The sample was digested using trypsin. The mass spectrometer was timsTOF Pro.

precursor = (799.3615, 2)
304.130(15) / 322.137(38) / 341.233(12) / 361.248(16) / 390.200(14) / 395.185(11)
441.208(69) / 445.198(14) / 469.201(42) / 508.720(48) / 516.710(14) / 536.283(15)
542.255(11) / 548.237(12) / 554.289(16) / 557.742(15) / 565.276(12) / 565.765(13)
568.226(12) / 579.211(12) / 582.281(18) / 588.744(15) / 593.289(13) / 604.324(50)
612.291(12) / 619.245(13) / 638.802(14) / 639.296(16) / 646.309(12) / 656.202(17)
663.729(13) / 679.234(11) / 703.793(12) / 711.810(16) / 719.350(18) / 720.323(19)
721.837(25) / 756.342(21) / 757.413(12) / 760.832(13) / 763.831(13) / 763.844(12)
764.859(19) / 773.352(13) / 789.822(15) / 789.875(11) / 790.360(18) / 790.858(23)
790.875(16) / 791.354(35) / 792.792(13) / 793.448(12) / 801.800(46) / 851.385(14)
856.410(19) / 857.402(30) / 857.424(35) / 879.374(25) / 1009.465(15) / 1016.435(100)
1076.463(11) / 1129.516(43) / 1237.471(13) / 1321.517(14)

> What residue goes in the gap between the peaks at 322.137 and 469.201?
The residue matching the gap of 147.064 is phenylalanine (F), residue mass 147.068.

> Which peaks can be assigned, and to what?
361.248: y3
604.324: y5
719.350: y6
856.410: y7
1016.435: y8
508.720: y8^2
1129.516: y9
638.802: y10^2
720.323: y11^2
763.844: y12^2
322.137: b3
469.201: b4
582.281: b5
879.374: b7
1237.471: b10
619.245: b10^2
711.810: y11-NH3^2
304.130: b3-H2O
1321.517: b11-NH3
441.208: a4
554.289: a5
790.360: parent-H2O^2
790.858: parent-NH3^2
791.354: parent-NH3^2 isotope

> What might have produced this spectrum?
ASYFIC[+57.0215]HDQDTIK
Match confidence: high